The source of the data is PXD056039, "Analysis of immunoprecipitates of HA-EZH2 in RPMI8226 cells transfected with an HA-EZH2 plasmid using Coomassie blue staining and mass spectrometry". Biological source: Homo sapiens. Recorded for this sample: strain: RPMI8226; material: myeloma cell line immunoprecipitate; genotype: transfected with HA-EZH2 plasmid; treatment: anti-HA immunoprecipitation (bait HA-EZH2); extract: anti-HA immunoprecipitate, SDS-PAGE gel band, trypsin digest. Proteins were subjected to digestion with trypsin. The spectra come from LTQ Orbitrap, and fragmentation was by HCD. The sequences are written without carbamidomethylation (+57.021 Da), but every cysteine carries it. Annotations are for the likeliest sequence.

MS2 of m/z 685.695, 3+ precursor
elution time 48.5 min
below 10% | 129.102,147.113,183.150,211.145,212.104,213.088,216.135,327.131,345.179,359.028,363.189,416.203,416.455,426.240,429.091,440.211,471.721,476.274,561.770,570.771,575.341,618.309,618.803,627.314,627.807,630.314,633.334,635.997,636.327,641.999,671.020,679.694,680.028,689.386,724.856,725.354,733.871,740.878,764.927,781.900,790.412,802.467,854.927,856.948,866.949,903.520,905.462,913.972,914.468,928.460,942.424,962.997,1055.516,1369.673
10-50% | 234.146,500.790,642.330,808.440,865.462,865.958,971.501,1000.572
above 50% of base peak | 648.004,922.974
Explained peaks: y1-H2O 129.102, y1 147.113, a2 183.150, b2 211.145, internal PN(deam) 213.088, y2-H2O 216.135, y2 234.146, internal PN(deam)N 327.131, y3-H2O 345.179, y3 363.189, b4 440.211, y4 476.274, y9^2 500.790, y5 575.341, b12-H2O^2 618.309, b12-NH3^2 618.803, b12^2 627.314, y18^3 648.004, parent-H2O^3 679.694, parent-NH3^3 680.028, y6 689.386, b14^2 740.878, y14^2 764.927, b15-NH3^2 781.900, b15^2 790.412, y7 802.467, y15^2 808.440, y16-NH3^2 856.948, y16^2 865.462, y16^2 13C 865.958, y8 903.520, y17-H2O^2 913.972, y17-NH3^2 914.468, y17^2 922.974, y18-NH3^2 962.997, y18^2 971.501, y9 1000.572, b10 1055.516
Call: LPN(deam)NSSRPSTPTINVLESK
Probability correct: 0.65
Close rivals: LPNN(deam)SSRPSTPTINVLESK (prob. 0.30)
Species: Homo sapiens